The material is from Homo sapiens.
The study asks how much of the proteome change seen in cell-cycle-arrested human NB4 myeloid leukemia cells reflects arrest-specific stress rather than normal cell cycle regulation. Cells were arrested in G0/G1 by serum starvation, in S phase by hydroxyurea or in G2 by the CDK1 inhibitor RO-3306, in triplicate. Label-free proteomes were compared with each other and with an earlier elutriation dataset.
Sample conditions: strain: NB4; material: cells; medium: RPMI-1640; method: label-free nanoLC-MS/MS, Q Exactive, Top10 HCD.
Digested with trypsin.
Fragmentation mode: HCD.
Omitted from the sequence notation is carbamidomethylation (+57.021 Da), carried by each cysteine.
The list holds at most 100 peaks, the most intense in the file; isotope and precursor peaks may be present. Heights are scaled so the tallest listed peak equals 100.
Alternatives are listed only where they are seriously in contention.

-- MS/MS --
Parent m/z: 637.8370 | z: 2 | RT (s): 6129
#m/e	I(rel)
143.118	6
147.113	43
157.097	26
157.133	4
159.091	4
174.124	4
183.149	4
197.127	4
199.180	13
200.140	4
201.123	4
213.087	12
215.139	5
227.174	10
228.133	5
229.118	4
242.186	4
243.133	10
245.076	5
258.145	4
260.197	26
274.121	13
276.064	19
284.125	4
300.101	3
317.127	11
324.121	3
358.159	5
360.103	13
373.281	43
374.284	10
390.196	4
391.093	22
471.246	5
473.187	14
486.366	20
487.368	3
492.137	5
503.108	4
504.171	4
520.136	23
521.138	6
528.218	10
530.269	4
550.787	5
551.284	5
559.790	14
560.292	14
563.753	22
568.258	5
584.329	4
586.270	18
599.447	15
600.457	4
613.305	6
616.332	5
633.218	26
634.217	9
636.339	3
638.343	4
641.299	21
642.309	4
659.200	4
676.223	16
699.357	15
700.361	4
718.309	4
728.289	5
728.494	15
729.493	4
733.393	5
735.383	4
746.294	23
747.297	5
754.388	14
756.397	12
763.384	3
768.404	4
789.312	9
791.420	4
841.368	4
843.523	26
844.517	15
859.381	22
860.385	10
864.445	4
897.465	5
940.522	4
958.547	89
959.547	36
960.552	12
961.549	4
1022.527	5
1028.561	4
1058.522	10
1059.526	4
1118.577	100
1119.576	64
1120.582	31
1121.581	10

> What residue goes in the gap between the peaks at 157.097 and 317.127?
The peaks are 160.030 apart, matching cysteine (C) with carbamidomethylation with residue mass 160.031.

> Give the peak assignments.
147.113,y1+
260.197,y2+
373.281,y3+
486.366,y4+
599.447,y5+
728.494,y6+
843.523,y7+
958.547,y8+
1118.577,y9+
559.790,y9++
157.097,b1+
317.127,b2+
676.223,b5+
789.312,b6+
242.186,y2-H2O+
940.522,y8-H2O+
550.787,y9-H2O++
551.284,y9-NH3++
199.180,LI-CO internal
215.139,EL-CO internal
227.174,LI internal
243.133,EL internal
245.076,DE internal
276.064,CD internal
358.159,DEL internal
360.103,DDE internal
391.093,CDD internal
471.246,DELI internal
473.187,DDEL internal
520.136,CDDE internal
374.284,y3+ M+1
487.368,y4+ M+1
521.138,CDDE internal M+1
560.292,y9++ M+1
729.493,y6+ M+1
959.547,y8+ M+1
960.552,y8+ M+2
961.549,y8+ M+3
1119.576,y9+ M+1
1120.582,y9+ M+2
1121.581,y9+ M+3

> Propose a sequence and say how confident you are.
[Carbamyl]-ICDDELILIK, almost certain

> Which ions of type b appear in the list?
b1, b2, b5 and b6.